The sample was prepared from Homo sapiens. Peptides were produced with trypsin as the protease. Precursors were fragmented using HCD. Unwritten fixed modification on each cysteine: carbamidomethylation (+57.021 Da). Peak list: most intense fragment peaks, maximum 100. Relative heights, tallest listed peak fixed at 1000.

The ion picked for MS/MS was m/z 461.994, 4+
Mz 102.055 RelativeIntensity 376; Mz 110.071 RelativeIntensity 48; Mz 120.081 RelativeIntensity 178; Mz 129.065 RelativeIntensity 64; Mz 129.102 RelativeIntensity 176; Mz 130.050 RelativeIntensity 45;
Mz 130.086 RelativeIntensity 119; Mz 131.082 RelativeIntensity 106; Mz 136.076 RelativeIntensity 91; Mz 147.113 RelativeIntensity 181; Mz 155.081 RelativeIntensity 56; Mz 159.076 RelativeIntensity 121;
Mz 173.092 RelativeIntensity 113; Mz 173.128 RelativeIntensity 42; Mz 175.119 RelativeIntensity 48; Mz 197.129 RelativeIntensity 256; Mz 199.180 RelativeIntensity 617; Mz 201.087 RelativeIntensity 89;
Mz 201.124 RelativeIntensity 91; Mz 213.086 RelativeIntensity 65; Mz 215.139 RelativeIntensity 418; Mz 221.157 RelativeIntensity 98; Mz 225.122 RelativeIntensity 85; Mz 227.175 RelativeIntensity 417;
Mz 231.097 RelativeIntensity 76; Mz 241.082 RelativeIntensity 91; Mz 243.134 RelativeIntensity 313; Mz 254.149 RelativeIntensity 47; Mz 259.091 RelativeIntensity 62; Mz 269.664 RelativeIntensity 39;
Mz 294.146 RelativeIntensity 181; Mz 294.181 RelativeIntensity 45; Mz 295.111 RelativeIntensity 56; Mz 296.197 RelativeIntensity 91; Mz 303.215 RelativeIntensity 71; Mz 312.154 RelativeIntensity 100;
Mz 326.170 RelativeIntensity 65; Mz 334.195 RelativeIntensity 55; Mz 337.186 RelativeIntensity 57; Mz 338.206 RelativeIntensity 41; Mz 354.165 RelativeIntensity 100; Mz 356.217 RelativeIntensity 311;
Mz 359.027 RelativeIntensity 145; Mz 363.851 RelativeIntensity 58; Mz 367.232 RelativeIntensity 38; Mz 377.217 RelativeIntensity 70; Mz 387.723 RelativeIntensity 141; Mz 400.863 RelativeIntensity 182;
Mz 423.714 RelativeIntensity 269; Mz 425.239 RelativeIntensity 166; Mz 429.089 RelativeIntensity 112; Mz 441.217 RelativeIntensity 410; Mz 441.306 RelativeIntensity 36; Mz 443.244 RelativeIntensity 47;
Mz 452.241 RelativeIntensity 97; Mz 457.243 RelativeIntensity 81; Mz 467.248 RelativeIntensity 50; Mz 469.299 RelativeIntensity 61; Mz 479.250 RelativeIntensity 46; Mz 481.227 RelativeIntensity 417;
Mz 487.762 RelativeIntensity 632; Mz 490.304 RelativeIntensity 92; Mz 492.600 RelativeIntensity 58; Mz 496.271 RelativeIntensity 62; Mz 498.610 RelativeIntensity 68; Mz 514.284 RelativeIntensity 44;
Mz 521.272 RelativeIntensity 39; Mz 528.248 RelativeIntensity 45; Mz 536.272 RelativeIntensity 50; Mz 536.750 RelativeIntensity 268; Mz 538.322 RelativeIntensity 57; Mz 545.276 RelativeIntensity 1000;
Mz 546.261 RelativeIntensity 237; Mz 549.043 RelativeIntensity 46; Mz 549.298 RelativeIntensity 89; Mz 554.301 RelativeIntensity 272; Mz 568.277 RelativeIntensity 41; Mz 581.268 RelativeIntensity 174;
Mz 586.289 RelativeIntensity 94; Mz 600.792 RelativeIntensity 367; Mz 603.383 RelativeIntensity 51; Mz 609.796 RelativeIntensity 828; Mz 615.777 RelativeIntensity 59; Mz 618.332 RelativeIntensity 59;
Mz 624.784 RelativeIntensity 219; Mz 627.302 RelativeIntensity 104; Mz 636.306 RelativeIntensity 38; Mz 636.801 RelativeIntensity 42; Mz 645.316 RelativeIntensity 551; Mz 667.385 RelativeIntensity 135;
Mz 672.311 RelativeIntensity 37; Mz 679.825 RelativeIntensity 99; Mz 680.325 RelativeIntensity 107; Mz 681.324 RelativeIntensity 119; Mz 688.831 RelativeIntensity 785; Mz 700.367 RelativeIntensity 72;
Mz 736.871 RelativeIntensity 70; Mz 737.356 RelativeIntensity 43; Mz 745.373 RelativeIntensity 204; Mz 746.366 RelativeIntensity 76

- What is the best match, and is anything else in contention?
  LLEISAEDAERWERK
Posterior probability: 0.99

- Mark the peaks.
  102.055 -> imm. E | 129.102 -> y1-H2O+ | 130.086 -> y1-NH3+ | 131.082 -> int. SA-CO | 147.113 -> y1+ | 159.076 -> int. SA | 173.092 -> int. AE-CO | 173.128 -> int. IS-CO | 199.180 -> a2+ | 201.087 -> int. AE | 201.124 -> int. IS | 215.139 -> int. LE-CO | 225.122 -> int. LE-H2O | 227.175 -> b2+ | 243.134 -> int. LE | 303.215 -> y2+ | 338.206 -> b3-H2O+ | 356.217 -> b3+ | 363.851 -> y8+++ | 387.723 -> y5++ | 441.306 -> a4+ | 452.241 -> y6++ | 469.299 -> b4+ | 479.250 -> y7-NH3++ | 487.762 -> y7++ | 536.272 -> y8-H2O++ | 538.322 -> b5-H2O+ | 545.276 -> y8++ | 600.792 -> y9-H2O++ | 609.796 -> y9++ | 618.332 -> y4+ | 636.306 -> y10-H2O++ | 636.801 -> y10-NH3++ | 645.316 -> y10++ | 679.825 -> y11-H2O++ | 680.325 -> y11-H2O++ M+1 | 688.831 -> y11++ | 745.373 -> y12++

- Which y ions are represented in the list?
  y1, y2, y4, y5, y6, y7, y8, y9, y10, y11 and y12.